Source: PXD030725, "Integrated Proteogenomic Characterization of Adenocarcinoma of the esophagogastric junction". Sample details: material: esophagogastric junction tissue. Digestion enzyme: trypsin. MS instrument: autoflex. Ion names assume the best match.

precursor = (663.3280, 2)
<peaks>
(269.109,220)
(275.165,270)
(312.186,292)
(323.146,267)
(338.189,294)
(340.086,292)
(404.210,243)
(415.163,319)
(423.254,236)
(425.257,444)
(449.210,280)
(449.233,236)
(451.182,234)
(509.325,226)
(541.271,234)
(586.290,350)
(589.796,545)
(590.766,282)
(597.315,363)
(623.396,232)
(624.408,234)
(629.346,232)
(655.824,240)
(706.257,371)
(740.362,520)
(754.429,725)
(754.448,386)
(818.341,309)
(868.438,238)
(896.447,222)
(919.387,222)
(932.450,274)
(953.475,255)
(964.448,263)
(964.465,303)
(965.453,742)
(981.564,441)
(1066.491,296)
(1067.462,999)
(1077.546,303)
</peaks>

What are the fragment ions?
y_10++ = 589.796, y_6 = 740.362, b_5 = 586.290, y_9 = 1077.546, y_8 = 964.448, b_4 = 449.233

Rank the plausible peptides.
FTISHMYADIK
Confidence in the match: high